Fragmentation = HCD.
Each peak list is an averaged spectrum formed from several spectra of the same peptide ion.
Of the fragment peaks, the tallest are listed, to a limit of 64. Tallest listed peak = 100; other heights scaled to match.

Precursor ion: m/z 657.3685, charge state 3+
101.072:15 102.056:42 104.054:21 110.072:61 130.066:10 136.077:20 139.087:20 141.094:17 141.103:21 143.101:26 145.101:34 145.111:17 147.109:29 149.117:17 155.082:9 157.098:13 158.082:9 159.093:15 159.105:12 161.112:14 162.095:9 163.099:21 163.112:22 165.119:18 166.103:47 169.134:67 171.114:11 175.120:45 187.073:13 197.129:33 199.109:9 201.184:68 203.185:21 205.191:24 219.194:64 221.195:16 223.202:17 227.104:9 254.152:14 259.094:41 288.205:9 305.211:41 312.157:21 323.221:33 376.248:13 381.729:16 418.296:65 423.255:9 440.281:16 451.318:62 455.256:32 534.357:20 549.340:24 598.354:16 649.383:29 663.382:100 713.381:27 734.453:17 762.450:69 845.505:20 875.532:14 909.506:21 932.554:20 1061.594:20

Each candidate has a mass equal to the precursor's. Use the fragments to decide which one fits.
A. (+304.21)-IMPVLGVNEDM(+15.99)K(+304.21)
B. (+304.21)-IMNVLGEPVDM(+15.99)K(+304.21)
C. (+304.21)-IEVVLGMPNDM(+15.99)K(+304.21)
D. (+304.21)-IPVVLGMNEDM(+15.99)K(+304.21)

Chosen: B ((+304.21)-IMNVLGEPVDM(+15.99)K(+304.21)). Matched b and y ion counts: 5 for A, 12 for B, 4 for C and 4 for D.

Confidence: 0.99
Peaks accounted for: immonium E = 102.056; immonium M = 104.054; intact tag = 305.211; internal-PVD = 312.157; b1 = 418.296; y5-CH4SO 2+ = 423.255; y1 = 451.318; y5 2+ = 455.256; y2-CH4SO = 534.357; b2 = 549.340; y2 = 598.354; y3-CH4SO = 649.383; b3 = 663.382; y3 = 713.381; a4 = 734.453; b4 = 762.450; y5-CH4SO = 845.505; b5 = 875.532; y5 = 909.506; b6 = 932.554; b7 = 1061.594